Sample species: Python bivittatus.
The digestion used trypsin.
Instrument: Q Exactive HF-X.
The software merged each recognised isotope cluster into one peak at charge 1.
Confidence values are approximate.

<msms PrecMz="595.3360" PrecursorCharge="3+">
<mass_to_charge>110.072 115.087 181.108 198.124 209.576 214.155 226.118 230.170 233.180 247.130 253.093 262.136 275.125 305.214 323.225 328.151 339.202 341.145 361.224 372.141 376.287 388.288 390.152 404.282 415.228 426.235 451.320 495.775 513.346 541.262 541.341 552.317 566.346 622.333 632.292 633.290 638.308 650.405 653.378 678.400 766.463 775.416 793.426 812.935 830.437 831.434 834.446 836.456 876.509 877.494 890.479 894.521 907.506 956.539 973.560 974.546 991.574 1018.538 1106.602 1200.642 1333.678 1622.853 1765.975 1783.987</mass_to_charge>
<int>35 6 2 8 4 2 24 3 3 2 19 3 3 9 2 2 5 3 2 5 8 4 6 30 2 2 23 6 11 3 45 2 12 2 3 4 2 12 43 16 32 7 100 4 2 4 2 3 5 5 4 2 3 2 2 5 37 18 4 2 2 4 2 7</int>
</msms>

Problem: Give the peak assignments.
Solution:
ion	m/z
y1 +K(+304.21)	451.320
y2 +D	566.346
y3 +S	653.378
y4 +L	766.463
y5 +Q	894.521
y6 +P	991.574
y7 +D	1106.602
y8++ +H	622.333
y8+++	415.228
b1 +(+304.21)-V	404.282
b2 +H	541.341
b3 +H	678.400
b4 +D	793.426
b5 +P	890.479
b6 +Q	1018.538
b9 +LSD	1333.678
y5-H2O	876.509
y5-NH3	877.494
y6-H2O	973.560
y6-NH3	974.546
b4-H2O	775.416
b8-H2O	1200.642
a1	376.287
a2	513.346
a3	650.405
parent	1783.987
int PQ-CO	198.124
int PQ	226.118
int HH-CO	247.130
int HD	253.093
int HH	275.125
int PQL	339.202
int DPQ	341.145
int HHD	390.152
int PQLS	426.235
int PQLSD	541.262
immonium H	110.072
tag ion	305.214

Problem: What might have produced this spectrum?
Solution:
1) (+304.21)-VHHDPQLSDK(+304.21) | firm